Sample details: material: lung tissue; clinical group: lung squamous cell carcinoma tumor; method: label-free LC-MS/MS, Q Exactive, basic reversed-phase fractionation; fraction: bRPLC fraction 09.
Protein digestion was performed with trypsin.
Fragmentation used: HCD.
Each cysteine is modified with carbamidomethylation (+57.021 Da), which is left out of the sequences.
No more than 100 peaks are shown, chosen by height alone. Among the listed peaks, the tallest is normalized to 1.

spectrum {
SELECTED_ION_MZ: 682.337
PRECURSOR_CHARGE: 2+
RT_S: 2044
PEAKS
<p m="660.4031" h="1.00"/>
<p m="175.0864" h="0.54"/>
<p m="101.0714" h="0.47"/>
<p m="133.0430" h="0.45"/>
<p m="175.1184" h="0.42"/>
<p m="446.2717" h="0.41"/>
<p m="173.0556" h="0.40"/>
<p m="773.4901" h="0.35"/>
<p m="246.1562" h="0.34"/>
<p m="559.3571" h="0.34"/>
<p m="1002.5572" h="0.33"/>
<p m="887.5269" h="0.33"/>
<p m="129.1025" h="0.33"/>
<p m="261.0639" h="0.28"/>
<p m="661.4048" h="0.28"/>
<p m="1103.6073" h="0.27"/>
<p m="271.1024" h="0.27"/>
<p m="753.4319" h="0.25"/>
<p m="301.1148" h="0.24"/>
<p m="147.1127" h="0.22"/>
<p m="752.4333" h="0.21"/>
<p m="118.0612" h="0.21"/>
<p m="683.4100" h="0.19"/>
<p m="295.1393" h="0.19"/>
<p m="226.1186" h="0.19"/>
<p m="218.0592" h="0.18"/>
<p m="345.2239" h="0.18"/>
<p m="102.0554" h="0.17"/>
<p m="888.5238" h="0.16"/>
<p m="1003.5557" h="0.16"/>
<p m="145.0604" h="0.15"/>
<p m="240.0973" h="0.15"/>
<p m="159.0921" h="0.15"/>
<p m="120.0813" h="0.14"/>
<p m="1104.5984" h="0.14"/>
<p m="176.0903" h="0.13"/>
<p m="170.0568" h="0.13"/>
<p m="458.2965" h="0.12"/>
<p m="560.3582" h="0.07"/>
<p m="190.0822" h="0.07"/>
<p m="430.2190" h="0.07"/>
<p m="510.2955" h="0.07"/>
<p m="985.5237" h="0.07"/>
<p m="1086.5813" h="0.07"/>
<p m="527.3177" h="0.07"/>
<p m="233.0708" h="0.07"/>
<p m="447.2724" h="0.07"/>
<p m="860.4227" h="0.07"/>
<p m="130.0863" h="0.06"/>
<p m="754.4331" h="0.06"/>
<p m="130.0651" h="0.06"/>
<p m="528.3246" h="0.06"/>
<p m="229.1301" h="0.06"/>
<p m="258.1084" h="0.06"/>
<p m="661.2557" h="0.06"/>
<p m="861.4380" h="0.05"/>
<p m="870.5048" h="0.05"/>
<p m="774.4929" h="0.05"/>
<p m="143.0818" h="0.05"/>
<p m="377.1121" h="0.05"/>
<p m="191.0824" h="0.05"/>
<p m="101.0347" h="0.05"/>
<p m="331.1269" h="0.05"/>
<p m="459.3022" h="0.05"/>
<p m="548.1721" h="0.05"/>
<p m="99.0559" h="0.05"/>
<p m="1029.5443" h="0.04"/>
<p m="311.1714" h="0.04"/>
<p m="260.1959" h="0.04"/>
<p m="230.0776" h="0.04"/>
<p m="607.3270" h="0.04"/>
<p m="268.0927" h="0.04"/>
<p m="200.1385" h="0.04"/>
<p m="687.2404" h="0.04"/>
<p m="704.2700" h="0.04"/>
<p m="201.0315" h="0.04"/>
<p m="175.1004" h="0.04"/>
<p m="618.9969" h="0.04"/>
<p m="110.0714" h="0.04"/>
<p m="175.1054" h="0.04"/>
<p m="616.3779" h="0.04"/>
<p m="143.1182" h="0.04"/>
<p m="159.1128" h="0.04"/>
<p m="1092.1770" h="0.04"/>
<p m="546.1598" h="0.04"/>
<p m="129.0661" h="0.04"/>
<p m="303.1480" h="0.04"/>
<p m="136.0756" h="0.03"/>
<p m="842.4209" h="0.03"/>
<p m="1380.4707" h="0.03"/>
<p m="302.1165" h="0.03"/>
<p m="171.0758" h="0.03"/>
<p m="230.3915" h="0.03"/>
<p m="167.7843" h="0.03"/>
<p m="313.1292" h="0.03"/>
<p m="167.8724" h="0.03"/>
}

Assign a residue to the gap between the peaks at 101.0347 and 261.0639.
The separation is 160.0292, consistent with cysteine (C) with carbamidomethylation at residue mass 160.0306.

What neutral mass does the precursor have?
Neutral mass: 1362.659 Da; formula: (m/z − 1.00728) × 2.

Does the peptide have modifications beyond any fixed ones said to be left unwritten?
Yes, the peptide carries carbamylation on the N-terminus.

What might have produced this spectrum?
1) [Carbamyl]-GCTDNLTLTVAR (prob. 99%)

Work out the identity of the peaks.
  660.4031 y6
  133.0430 imm(C(cam))
  175.1184 y1
  446.2717 y4
  773.4901 y7
  246.1562 y2
  559.3571 y5
  1002.5572 y9
  887.5269 y8
  261.0639 b2
  661.4048 y6 13C
  1103.6073 y10
  345.2239 y3
  888.5238 y8 13C
  1003.5557 y9 13C
  560.3582 y5 13C
  985.5237 y9-NH3
  1086.5813 y10-NH3
  233.0708 a2
  447.2724 y4 13C
  229.1301 y2-NH3
  870.5048 y8-NH3
  774.4929 y7 13C
  377.1121 internal CTD
  101.0347 b1
  331.1269 internal TDN
  687.2404 b6-NH3
  704.2700 b6

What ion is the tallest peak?
You are looking at y6 at m/z 660.4031, which corresponds to the last 6 residues (TLTVAR), charge 1+.

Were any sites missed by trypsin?
Missed sites: 0.